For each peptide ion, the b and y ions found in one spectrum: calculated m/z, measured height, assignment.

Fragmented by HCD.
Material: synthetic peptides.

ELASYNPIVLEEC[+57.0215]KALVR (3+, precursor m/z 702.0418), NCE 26
175.119 [0.040] [y1]
243.134 [0.200] [b2]
274.187 [0.010] [y2]
314.171 [0.040] [b3]
387.271 [0.020] [y3]
401.203 [0.030] [b4]
458.309 [0.030] [y4]
502.763 [0.020] [y8^2+]
559.305 [0.060] [y9^2+]
608.840 [0.080] [y10^2+]
665.382 [0.040] [y11^2+]
713.908 [1.000] [y12^2+]
746.434 [0.030] [y6]
770.929 [0.670] [y13^2+]
852.461 [0.460] [y14^2+]
875.477 [0.050] [y7]
895.977 [0.480] [y15^2+]
931.496 [0.720] [y16^2+]
1004.519 [0.080] [y8]
1117.603 [0.120] [y9]
1216.672 [0.070] [y10]
1426.809 [0.050] [y12]

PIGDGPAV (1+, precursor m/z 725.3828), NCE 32
189.123 [0.040] [y2]
211.144 [0.280] [b2]
268.166 [0.270] [b3]
286.176 [0.750] [y3]
343.198 [0.450] [y4]
383.193 [1.000] [b4]
440.214 [0.340] [b5]
458.225 [0.110] [y5]
515.246 [0.460] [y6]
537.267 [0.070] [b6]
608.304 [0.320] [b7]
628.330 [0.200] [y7]

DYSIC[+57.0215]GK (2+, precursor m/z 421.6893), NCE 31
147.113 [0.080] [y1]
204.134 [0.250] [y2]
279.098 [0.110] [b2]
364.165 [1.000] [y3]
366.130 [0.020] [b3]
477.249 [0.230] [y4]
564.281 [0.940] [y5]
727.344 [0.010] [y6]

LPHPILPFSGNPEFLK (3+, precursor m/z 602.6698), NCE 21
147.113 [0.135] [y1]
317.184 [0.096] [y5^2+]
336.216 [0.077] [b6^2+]
348.203 [0.115] [b3]
374.205 [0.096] [y6^2+]
384.742 [0.789] [b7^2+]
446.232 [0.173] [y8^2+]
458.276 [0.250] [b8^2+]
501.792 [0.385] [b9^2+]
530.303 [0.154] [b10^2+]
558.340 [0.212] [b5]
568.293 [1.000] [y10^2+]
587.324 [0.308] [b11^2+]
633.361 [0.769] [y5]
671.424 [0.923] [b6]
747.404 [0.269] [y6]
773.906 [0.096] [b14^2+]
804.425 [0.461] [y7]
891.457 [0.789] [y8]
915.545 [0.269] [b8]
1038.526 [0.212] [y9]
1059.599 [0.135] [b10]
1135.578 [0.096] [y10]
1173.641 [0.077] [b11]